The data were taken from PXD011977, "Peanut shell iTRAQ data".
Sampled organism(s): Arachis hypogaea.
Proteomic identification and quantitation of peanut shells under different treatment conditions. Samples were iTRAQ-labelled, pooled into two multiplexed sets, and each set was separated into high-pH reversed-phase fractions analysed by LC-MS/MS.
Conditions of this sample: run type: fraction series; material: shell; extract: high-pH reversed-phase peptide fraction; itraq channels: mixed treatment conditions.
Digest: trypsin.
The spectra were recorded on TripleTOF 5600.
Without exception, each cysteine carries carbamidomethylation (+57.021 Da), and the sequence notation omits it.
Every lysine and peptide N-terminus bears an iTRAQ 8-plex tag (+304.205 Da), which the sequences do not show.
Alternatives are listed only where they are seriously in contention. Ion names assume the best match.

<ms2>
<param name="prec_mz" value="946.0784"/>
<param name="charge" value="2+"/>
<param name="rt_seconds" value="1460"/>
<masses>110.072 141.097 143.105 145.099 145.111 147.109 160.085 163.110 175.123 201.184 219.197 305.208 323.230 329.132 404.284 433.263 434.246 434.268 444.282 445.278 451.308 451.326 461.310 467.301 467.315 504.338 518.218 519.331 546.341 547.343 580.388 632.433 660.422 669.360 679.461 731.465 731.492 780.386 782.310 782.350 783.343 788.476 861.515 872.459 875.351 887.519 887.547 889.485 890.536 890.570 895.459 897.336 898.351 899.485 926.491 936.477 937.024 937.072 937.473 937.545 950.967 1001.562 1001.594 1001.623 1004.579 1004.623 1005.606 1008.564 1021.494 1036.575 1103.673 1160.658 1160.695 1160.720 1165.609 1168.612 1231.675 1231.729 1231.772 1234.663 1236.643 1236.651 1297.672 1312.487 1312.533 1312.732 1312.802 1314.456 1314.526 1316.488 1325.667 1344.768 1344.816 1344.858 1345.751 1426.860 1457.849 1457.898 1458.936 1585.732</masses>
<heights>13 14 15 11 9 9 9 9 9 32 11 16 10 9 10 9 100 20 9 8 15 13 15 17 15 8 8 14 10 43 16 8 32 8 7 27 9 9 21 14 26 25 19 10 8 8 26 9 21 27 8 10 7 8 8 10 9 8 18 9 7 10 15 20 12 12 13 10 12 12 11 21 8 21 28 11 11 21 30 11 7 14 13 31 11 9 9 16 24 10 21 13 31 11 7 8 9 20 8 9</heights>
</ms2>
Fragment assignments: nothing assigned
Potential peptides: unassigned
Precursor neutral mass: 1890.142 Da